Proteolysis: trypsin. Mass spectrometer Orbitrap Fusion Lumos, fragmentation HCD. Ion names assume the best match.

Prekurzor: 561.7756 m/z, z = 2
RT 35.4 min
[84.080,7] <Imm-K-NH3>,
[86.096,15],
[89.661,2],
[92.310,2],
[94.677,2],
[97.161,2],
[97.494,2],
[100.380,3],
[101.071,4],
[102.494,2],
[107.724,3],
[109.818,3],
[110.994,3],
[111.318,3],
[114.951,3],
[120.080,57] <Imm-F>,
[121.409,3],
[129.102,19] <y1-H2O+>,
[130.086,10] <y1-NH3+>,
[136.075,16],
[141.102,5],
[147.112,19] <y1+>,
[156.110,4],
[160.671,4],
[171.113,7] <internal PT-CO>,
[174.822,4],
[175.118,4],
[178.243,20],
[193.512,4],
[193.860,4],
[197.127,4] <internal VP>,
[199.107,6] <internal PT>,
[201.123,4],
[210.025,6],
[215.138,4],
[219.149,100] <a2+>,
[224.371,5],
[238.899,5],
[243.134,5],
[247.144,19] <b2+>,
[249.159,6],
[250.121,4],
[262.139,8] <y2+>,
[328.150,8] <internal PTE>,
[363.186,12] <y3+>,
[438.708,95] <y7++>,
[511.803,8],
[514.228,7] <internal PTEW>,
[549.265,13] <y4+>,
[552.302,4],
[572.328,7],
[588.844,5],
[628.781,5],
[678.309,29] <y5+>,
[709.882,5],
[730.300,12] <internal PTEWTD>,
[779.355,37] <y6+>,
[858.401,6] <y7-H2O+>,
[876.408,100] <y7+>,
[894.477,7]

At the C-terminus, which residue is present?
K = lysine.

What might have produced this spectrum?
FVPTEWTDK
Probability: 99%
Runners-up: none in contention

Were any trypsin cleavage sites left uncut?
None present.

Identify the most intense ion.
The peak at m/z 876.408 is y7+: the last 7 residues (PTEWTDK), charge 1+.